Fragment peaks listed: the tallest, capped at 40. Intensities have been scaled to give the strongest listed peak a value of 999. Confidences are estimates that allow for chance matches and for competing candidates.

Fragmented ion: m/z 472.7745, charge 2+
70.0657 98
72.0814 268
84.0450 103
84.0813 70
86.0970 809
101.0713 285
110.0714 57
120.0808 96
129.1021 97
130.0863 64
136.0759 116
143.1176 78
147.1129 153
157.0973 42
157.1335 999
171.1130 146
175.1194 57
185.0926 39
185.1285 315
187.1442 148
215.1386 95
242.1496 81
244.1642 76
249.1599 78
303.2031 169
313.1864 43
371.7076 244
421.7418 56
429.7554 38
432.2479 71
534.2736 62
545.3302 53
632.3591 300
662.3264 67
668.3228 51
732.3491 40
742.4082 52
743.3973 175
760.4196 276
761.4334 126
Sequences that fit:
- ALQSLEGVK - near certain
Mass error: +0.6 ppm | Explained intensity: 75% | Backbone bonds with an ion: 6 of 8 | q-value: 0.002 | Neutral mass: 943.534 Da
What each peak is: imm V 72.0814 | imm E-H2O 84.0450 | imm K-NH3 84.0813 | imm L/I 86.0970 | imm Q 101.0713 | y1-H2O 129.1021 | y1-NH3 130.0863 | y1 147.1129 | internal GV 157.0973 | a2 157.1335 | b2 185.1285 | internal LQ 242.1496 | y3 303.2031 | b3 313.1864 | y7-H2O 2+ 371.7076 | y4 432.2479 | y5 545.3302 | y6 632.3591 | y7-H2O 742.4082 | y7-NH3 743.3973 | y7 760.4196

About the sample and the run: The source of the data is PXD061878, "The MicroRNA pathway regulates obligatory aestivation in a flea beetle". Taxon: Psylliodes chrysocephalus. The sample: material: whole body, adult females (pool of 4). The digest was prepared with trypsin. The instrument in this experiment was Q Exactive; ions were fragmented by HCD.